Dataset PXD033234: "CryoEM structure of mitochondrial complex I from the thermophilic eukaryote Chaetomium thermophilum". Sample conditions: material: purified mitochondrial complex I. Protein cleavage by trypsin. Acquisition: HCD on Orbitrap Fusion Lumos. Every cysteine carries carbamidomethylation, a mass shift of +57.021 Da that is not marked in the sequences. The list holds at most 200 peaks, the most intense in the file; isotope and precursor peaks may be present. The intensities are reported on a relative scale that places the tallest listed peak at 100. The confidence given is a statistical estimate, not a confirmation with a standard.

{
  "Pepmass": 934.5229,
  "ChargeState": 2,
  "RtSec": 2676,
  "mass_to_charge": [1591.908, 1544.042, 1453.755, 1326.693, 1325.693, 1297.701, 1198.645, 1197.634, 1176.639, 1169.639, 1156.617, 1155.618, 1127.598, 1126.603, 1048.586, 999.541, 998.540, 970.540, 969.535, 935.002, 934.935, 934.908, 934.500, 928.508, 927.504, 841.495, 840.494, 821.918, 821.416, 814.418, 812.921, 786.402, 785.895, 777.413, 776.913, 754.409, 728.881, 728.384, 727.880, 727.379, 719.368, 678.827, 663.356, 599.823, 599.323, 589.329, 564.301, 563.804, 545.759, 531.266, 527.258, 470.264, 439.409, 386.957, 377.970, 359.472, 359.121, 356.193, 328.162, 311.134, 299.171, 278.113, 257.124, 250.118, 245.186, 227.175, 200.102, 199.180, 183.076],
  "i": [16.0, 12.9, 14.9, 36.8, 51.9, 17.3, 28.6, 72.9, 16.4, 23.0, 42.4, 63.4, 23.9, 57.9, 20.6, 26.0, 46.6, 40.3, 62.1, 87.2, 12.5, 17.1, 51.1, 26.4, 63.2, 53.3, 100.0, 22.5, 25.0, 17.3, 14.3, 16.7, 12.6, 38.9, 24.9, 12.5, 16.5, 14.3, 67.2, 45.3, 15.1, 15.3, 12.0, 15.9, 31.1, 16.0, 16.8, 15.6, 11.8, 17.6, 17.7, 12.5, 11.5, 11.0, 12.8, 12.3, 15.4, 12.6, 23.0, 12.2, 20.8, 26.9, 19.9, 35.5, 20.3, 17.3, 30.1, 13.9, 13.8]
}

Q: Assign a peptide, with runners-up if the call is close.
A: NYPRPSVIAQAQQVALL [0.99]

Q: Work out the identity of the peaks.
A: {"245.186": "y(2)", "278.113": "b(2)", "531.266": "b(4)", "814.418": "b(7)", "927.504": "b(8)", "998.540": "b(9)", "1126.603": "b(10)", "563.804": "b(10)²⁺", "1197.634": "b(11)", "599.323": "b(11)²⁺", "1325.693": "b(12)", "663.356": "b(12)²⁺", "1453.755": "b(13)", "727.379": "b(13)²⁺", "776.913": "b(14)²⁺", "227.175": "y(2)-H2O", "250.118": "a(2)", "970.540": "a(9)", "1169.639": "a(11)", "1297.701": "a(12)", "299.171": "int. QVA", "328.162": "int. QAQ", "356.193": "int. QQV", "564.301": "b(10)²⁺ isotope", "599.823": "b(11)²⁺ isotope", "727.880": "b(13)²⁺ isotope", "728.384": "b(13)²⁺ 2nd isotope", "728.881": "b(13)²⁺ 3rd isotope", "777.413": "b(14)²⁺ isotope", "928.508": "b(8) isotope", "999.541": "b(9) isotope", "1127.598": "b(10) isotope", "1198.645": "b(11) isotope", "1326.693": "b(12) isotope"}